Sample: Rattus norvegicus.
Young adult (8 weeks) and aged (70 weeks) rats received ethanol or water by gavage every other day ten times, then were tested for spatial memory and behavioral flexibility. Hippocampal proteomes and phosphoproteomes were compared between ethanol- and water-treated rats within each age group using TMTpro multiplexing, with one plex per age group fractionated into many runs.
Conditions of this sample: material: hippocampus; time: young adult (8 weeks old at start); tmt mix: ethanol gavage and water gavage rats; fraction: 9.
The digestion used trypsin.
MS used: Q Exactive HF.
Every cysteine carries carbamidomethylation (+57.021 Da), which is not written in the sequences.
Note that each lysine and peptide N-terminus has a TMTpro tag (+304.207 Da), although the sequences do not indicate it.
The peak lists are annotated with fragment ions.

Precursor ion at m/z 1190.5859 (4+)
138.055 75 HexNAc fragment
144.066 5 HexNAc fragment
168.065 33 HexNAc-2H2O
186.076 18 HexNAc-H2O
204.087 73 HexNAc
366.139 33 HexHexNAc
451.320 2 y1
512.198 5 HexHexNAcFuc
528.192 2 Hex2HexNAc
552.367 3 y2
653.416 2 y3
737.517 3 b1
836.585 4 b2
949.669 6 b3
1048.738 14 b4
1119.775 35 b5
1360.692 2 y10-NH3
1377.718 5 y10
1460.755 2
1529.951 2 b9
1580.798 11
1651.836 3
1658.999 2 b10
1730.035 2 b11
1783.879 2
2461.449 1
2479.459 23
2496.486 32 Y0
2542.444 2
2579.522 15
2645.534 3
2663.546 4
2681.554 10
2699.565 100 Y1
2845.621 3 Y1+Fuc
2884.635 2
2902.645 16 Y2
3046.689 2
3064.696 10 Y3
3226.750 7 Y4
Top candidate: KVLVAPPSEEANTTK plus an N-glycan near 2263 Da; its composition is open
Estimated confidence: 90%